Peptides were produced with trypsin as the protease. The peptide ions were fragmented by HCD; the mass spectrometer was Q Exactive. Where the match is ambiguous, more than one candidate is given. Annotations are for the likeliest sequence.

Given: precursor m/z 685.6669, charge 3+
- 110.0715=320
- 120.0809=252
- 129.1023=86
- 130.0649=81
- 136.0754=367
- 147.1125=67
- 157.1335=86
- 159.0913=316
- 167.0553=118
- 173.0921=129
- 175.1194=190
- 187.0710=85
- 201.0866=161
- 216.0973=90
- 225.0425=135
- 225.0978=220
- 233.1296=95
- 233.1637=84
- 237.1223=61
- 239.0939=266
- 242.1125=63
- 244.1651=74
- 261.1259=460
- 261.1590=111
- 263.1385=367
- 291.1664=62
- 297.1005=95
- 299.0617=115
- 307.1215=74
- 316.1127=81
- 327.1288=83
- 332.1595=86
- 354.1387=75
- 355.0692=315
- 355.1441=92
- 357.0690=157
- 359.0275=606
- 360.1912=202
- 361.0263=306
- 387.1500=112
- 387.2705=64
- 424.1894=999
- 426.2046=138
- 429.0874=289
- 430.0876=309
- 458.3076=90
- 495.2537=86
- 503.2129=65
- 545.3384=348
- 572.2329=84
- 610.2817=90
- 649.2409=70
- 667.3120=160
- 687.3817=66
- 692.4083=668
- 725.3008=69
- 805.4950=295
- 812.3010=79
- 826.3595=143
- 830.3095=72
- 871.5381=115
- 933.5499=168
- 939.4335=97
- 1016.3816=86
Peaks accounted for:
  692.4083 y(6)
  545.3384 y(5)
  805.4950 y(7)
  120.0809 immonium F
  175.1194 y(1)
  933.5499 y(8)
  201.0866 b(2)
  173.0921 a(2)
  458.3076 y(4)
  387.2705 y(3)
Candidates:
  AESM(+15.99)SQQESQQLFSAIVR [90%]
Modifications: oxidation on M4
Elemental formula: C85H139N25O32S
Intensity explained: 21%
Bond coverage: 8 of 17
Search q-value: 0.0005
Precursor neutral mass: 2053.979 Da